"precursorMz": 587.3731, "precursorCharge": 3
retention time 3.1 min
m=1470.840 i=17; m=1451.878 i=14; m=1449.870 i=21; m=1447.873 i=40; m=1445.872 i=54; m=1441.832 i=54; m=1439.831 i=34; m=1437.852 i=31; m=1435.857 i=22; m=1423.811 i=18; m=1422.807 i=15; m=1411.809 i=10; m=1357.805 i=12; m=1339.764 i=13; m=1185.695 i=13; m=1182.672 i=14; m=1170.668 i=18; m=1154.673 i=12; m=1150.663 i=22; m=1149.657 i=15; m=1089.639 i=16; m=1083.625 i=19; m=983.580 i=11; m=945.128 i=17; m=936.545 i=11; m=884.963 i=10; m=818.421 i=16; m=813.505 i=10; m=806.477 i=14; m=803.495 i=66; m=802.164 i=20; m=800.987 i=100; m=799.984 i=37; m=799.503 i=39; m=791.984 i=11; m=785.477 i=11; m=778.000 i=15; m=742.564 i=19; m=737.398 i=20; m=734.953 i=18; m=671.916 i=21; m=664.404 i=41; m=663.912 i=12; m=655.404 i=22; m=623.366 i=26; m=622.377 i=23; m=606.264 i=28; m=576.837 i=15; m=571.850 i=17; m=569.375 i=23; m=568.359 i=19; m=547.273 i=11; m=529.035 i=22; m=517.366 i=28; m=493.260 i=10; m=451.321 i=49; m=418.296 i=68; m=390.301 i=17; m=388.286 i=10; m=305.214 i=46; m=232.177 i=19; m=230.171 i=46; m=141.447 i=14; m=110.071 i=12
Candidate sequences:
1. (tmtpro)-LVTSK(tmtpro)GDK(tmtpro) (confidence 99%)
Calculated mass: 1759.1025 Da; Share of listed intensity explained: 22%; Bonds covered: 5 of 7; Protein's organism: Homo sapiens
Interpreted peaks:
m=1470.840 i=17 "unknown"; m=1451.878 i=14 "unknown"; m=1449.870 i=21 "unknown"; m=1447.873 i=40 "unknown"; m=1445.872 i=54 "unknown"; m=1441.832 i=54 "unknown"; m=1439.831 i=34 "unknown"; m=1437.852 i=31 "unknown"; m=1435.857 i=22 "unknown"; m=1423.811 i=18 "unknown"; m=1422.807 i=15 "unknown"; m=1411.809 i=10 "unknown"; m=1357.805 i=12 "unknown"; m=1339.764 i=13 "unknown"; m=1185.695 i=13 "unknown"; m=1182.672 i=14 "unknown"; m=1170.668 i=18 "unknown"; m=1154.673 i=12 "unknown"; m=1150.663 i=22 "unknown"; m=1149.657 i=15 "unknown"; m=1089.639 i=16 "unknown"; m=1083.625 i=19 "unknown"; m=983.580 i=11 "unknown"; m=945.128 i=17 "unknown"; m=936.545 i=11 "unknown"; m=884.963 i=10 "unknown"; m=818.421 i=16 "unknown"; m=813.505 i=10 "unknown"; m=806.477 i=14 "unknown"; m=803.495 i=66 "unknown"; m=802.164 i=20 "unknown"; m=800.987 i=100 "unknown"; m=799.984 i=37 "unknown"; m=799.503 i=39 "unknown"; m=791.984 i=11 "unknown"; m=785.477 i=11 "unknown"; m=778.000 i=15 "unknown"; m=742.564 i=19 "unknown"; m=737.398 i=20 "unknown"; m=734.953 i=18 "unknown"; m=671.916 i=21 "y7^2+"; m=664.404 i=41 "unknown"; m=663.912 i=12 "unknown"; m=655.404 i=22 "b7^2+"; m=623.366 i=26 "y3"; m=622.377 i=23 "y6^2+"; m=606.264 i=28 "unknown"; m=576.837 i=15 "unknown"; m=571.850 i=17 "y5^2+"; m=569.375 i=23 "b5^2+"; m=568.359 i=19 "unknown"; m=547.273 i=11 "unknown"; m=529.035 i=22 "unknown"; m=517.366 i=28 "b2"; m=493.260 i=10 "unknown"; m=451.321 i=49 "y1"; m=418.296 i=68 "b1"; m=390.301 i=17 "a1"; m=388.286 i=10 "unknown"; m=305.214 i=46 "tag ion"; m=232.177 i=19 "unknown"; m=230.171 i=46 "unknown"; m=141.447 i=14 "unknown"; m=110.071 i=12 "unknown"

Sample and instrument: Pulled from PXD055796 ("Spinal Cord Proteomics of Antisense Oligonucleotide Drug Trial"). The biological material was derived from Homo sapiens. Sample details: run type: fraction series; material: spinal cord tissue; extract: high-pH reversed-phase peptide fraction; fraction: 28. Protein cleavage by trypsin. Fragmentation was carried out by HCD, with Orbitrap Astral as the instrument.